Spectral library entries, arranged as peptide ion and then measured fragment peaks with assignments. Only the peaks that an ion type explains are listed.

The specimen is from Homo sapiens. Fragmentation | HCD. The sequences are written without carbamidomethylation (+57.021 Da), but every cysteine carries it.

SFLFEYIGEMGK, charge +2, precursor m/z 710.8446
102.056/7 <immonium E>
120.081/26 <immonium F>
129.102/20 <y1-H2O>
130.086/5 <y1-NH3>
136.076/6 <immonium Y>
147.113/14 <y1>
204.134/15 <y2>
207.113/100 <a2>
233.164/18 <internal-FL-CO>
235.108/85 <b2>
261.159/18 <internal-FL>
277.118/13 <internal-FE>
335.174/17 <y3>
348.191/25 <b3>
390.205/3 <internal-LFE>
464.216/5 <y4>
521.240/33 <y5>
634.320/22 <y6>
797.384/31 <y7>
909.414/4 <y8-NH3>
926.436/36 <y8>
1073.493/40 <y9>
1186.582/11 <y10>
Est. probability: 0.99

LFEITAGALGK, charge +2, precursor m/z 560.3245
84.045/5 <immonium E-H2O>
84.081/9 <immonium K-NH3>
86.097/100 <immonium L/I>
102.055/4 <immonium E>
120.081/57 <immonium F>
129.103/13 <y1-H2O>
147.113/5 <y1>
187.144/7 <internal-IT-CO>
197.129/5 <internal-IT-H2O>
204.135/11 <y2>
215.139/8 <internal-IT>
233.165/85 <a2>
249.123/7 <internal-FE-CO>
261.160/38 <b2>
277.118/11 <internal-FE>
301.150/6 <internal-TAGA>
317.218/14 <y3>
343.198/3 <internal-ITAG>
388.256/5 <y4>
390.202/18 <b3>
516.314/16 <y6>
617.361/35 <y7>
730.444/29 <y8>
841.477/6 <y9-H2O>
859.488/44 <y9>
1006.551/10 <y10>
Est. probability: 0.99